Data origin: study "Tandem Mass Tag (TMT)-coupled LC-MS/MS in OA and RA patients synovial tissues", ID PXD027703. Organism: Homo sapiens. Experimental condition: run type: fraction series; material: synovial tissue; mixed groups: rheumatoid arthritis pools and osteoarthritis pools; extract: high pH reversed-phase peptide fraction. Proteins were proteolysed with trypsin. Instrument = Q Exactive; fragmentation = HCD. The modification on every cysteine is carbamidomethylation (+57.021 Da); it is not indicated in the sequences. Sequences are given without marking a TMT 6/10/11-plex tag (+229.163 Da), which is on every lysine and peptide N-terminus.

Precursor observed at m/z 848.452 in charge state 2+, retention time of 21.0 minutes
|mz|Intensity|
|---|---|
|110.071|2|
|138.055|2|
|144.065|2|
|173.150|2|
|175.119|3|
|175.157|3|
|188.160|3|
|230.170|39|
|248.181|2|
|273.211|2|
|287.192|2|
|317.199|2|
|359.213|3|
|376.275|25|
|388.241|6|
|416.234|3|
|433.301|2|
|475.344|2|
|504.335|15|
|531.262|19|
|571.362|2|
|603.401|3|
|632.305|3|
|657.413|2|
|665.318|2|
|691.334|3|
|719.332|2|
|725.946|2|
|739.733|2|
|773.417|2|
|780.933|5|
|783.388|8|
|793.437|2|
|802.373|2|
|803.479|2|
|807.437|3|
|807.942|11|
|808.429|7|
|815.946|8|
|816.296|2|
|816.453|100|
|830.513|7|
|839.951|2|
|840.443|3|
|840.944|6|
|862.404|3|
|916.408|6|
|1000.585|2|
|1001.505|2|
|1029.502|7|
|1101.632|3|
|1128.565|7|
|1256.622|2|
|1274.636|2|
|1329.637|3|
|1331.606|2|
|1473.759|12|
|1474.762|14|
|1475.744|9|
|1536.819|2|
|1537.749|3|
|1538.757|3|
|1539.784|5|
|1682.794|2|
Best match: GEDTSM[+15.9949]NLVQK, 99%
Matched intensity: 57%; Backbone bonds with an ion: 8 of 10; Taxon: Homo sapiens; Neutral mass: 1694.889 Da
Peak annotations:
376.275: y1
504.335: y2
603.401: y3
287.192: b1
416.234: b2
531.262: b3
632.305: b4
719.332: b5
802.373: b6-CH4SO
1029.502: b8-CH4SO
1128.565: b9-CH4SO
1256.622: b10-CH4SO
388.241: a2
816.453: precursor-CH4SO²⁺
839.951: precursor-NH3²⁺
230.170: cleaved tag